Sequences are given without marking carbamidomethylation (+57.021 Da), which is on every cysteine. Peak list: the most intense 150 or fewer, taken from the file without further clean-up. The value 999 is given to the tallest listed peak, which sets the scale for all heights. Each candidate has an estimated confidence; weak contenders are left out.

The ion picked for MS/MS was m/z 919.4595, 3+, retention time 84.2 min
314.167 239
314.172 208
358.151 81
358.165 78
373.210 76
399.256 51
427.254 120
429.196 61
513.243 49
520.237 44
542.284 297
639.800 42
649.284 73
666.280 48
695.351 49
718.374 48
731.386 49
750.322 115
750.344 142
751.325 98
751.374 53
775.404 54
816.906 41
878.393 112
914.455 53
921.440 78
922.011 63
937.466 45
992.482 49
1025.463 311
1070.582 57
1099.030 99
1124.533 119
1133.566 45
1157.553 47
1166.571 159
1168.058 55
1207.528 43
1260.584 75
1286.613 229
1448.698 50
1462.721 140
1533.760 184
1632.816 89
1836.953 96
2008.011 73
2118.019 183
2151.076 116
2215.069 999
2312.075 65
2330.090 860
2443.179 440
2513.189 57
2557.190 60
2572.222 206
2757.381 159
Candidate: ALEIDPSSADAHAALAVVFQTEM(ox)EPK (prob. 0.99)
Formula: C120H190N30O42S; Calculated mass: 2755.3375 Da; Precursor mass error: +7.0 ppm; Measured neutral mass: 2755.357 Da
Fragment annotation:
314.172,b3
373.210,y3
427.254,b4
513.243,y8++
520.237,y4
542.284,b5
639.800,b13++
649.284,y5
695.351,y12-H2O++
750.344,y6
775.404,y14++
816.906,b17++
878.393,y7
1025.463,y8
1099.030,y21-H2O++
1124.533,y9
1260.584,b13-H2O
1286.613,y24++
1462.721,b15
1533.760,b16
1632.816,b17
2118.019,y20
2151.076,y21-CH4SO
2215.069,y21
2312.075,y22-H2O
2330.090,y22
2443.179,y23
2513.189,b24
2572.222,y24

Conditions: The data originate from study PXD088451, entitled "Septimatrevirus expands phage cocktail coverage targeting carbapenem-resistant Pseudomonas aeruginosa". The protease used was trypsin. Acquisition instrument: timsTOF HT.